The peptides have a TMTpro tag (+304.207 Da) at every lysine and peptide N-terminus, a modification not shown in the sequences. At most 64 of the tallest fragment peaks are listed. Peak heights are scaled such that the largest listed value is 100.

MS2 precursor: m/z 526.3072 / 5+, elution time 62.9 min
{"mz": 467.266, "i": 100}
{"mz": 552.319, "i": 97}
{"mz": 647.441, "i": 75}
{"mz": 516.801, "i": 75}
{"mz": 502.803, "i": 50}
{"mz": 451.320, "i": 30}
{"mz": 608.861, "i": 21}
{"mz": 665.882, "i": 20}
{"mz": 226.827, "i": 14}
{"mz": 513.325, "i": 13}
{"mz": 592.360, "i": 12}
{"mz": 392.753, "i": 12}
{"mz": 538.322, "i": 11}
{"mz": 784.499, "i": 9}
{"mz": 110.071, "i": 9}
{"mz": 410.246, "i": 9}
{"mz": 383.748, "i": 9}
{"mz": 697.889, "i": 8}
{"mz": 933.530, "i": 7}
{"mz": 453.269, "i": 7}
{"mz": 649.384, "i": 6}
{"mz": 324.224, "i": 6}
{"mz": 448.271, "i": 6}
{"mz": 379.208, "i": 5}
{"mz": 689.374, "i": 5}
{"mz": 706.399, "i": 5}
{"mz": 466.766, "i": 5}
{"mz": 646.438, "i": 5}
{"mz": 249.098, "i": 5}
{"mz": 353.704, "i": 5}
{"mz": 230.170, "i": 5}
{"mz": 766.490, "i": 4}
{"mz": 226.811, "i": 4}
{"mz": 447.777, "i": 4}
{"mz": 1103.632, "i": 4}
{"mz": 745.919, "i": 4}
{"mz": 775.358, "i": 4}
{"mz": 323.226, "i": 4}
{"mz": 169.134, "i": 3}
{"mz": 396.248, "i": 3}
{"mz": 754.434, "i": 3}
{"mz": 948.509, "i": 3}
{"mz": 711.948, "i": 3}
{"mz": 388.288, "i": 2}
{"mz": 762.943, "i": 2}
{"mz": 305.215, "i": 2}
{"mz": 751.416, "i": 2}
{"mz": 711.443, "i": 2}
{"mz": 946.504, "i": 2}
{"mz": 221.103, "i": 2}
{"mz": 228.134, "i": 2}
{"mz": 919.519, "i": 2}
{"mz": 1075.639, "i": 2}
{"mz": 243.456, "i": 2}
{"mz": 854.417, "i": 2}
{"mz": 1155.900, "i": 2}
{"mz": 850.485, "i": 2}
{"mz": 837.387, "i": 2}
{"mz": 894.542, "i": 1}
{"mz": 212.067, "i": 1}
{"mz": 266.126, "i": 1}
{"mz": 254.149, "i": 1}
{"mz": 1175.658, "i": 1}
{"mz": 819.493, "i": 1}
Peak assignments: y1 451.32, y3 647.44, y3(2+) 324.22, y4 784.50, y4(2+) 392.75, y6(2+) 513.33, y8(2+) 592.36, y9(2+) 649.38, y11(2+) 762.94, b3 706.40, b3(2+) 353.70, b4(2+) 410.25, b5 933.53, b5(2+) 467.27, b6(2+) 516.80, b7 1103.63, b7(2+) 552.32, b8(2+) 608.86, b9(2+) 665.88, b11(2+) 751.42, y4-H2O 766.49, y5-NH3(2+) 448.27, y10-NH3(2+) 697.89, y11-NH3(2+) 754.43, b3-NH3 689.37, a7 1075.64, internal IN 228.13, internal QH 266.13, internal LQH 379.21, H immonium 110.07, tag ion 305.22
Candidate: RNMINVALNNGTLQHPVK
Estimated probability: 99%
Next best: n/a
Calculated monoisotopic mass: 2626.4987 Da | Intensity explained: 77% | Cleavages seen: 13 of 17 | Neutral mass: 2626.500 Da | Stretches of unproven order: R1-M3, L13-Q14, P16-V17

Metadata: Enzyme: trypsin. Instrument = Orbitrap Fusion Lumos.